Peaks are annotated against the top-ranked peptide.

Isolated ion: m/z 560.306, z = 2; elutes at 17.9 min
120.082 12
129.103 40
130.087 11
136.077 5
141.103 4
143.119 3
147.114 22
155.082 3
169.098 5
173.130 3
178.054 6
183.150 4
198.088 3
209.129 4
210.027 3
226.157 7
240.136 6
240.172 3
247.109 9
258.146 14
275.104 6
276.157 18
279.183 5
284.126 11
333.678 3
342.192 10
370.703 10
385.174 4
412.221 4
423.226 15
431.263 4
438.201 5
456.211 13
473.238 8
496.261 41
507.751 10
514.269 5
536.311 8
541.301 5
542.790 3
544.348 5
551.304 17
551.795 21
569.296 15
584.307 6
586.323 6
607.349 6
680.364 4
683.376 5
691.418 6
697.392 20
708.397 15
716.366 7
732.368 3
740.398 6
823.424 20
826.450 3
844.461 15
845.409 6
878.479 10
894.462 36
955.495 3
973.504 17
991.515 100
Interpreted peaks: 147.114: y1, 276.157: y2, 423.226: y3, 536.311: y4, 607.349: y5, 708.397: y6, 823.424: y7, 894.462: y8, 991.515: y9, 496.261: y9++, 226.157: b2, 412.221: b4, 584.307: b6, 697.392: b7, 844.461: b8, 973.504: b9, 129.103: y1-H2O, 130.087: y1-NH3, 258.146: y2-H2O, 209.129: b2-NH3, 279.183: b3-H2O, 680.364: b7-NH3, 826.450: b8-H2O, 955.495: b9-H2O, 551.304: parent-H2O++, 551.795: parent-NH3++, 141.103: internal PA-CO, 169.098: internal PA, 284.126: internal PAD, 385.174: internal PADT, 456.211: internal PADTA, 569.296: internal PADTAL, 120.082: Imm-F
Best match: KPADTALFEK (near certain)
Intensity explained: 76%
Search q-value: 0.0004
From protein: Peptidyl-prolyl cis-trans isomerase ppiD (ppiD, Q1Q206)
Location: 537-546
Order not shown by the fragments: none

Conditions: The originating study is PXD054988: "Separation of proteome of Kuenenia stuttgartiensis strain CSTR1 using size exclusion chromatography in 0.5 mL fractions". Sample source (organism): Candidatus Kuenenia stuttgartensis. Cell extract of the anammox bacterium Kuenenia stuttgartiensis strain CSTR1 was separated by size exclusion chromatography into 0.5 mL fractions. Each fraction and the crude extract were analysed by shotgun proteomics to map protein elution profiles. Protein digestion was performed with trypsin. Acquisition: HCD on Orbitrap Fusion.